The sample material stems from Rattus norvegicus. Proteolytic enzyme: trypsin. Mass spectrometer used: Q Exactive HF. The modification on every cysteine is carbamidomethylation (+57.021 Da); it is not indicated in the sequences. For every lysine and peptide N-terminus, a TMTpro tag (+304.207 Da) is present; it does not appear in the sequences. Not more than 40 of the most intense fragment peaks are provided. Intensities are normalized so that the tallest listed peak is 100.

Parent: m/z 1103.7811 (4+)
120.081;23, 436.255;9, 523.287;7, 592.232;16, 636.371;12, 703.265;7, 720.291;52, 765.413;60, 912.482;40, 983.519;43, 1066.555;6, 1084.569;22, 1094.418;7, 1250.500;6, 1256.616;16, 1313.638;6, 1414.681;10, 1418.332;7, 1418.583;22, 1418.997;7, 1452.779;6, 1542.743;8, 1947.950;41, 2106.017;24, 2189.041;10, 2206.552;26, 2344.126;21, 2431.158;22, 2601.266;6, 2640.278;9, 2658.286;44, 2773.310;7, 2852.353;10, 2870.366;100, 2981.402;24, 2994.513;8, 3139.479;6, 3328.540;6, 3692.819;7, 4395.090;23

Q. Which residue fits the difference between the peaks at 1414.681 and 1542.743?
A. The gap is 128.062, which matches glutamine (Q), residue mass 128.059.

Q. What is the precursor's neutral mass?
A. That works out to 4411.095 Da: (m/z − 1.00728) × 4.

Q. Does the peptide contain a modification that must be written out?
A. Yes. What should be reported: deamidation on N14.

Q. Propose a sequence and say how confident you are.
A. MSLEFATGDGTQPN[+0.9840]GGLSHTGTPKPAGVQMDQPCCR [0.98]

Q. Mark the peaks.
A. 120.081 imm. F; 436.255 b(1); 523.287 b(2); 592.232 y(4); 636.371 b(3); 703.265 y(5)-17; 720.291 y(5); 765.413 b(4); 912.482 b(5); 983.519 b(6); 1066.555 b(7)-18; 1084.569 b(7); 1094.418 y(8); 1250.500 y(10); 1256.616 b(9); 1313.638 b(10); 1414.681 b(11); 1542.743 b(12); 1947.950 y(14); 2106.017 y(16); 2206.552 precursor^2; 2344.126 y(18); 2431.158 y(19); 2601.266 y(21); 2640.278 y(22)-18; 2658.286 y(22); 2773.310 y(23); 2852.353 y(24)-18; 2870.366 y(24); 2981.402 y(25)-17; 2994.513 b(24); 3139.479 y(27)-17; 3328.540 y(29); 3692.819 b(31)

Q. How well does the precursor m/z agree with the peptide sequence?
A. The calculated m/z is 1103.7810, so the error is +0.1 ppm.

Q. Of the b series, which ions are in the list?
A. b1, b2, b3, b4, b5, b6, b7, b9, b10, b11, b12, b24 and b31.